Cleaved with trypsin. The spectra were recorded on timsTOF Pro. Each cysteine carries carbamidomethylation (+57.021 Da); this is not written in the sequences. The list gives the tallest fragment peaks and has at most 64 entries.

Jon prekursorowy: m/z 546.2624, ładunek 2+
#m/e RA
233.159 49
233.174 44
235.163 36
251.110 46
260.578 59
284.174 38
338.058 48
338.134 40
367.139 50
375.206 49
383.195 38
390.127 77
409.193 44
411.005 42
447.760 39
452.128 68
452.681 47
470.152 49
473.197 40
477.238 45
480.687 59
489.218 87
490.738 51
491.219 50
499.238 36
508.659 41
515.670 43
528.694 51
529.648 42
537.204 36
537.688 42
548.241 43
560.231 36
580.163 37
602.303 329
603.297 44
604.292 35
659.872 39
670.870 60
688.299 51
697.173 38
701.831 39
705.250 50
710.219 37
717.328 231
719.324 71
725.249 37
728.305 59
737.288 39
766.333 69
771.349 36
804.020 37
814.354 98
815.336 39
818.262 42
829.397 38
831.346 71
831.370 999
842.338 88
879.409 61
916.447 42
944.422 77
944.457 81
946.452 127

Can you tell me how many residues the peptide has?
9 amino acid residues.

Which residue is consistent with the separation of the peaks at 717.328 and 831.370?
The interval measures 114.042 and matches asparagine (N), residue mass 114.043.

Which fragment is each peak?
489.218 [y4], 602.303 [y5 +L], 717.328 [y6 +D], 831.370 [y7 +N], 944.457 [y8 +I], 814.354 [y7-NH3], 473.197 [b4-NH3], 233.159 [a2]

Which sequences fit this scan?
1. FINDLCGPR	very strong, 99%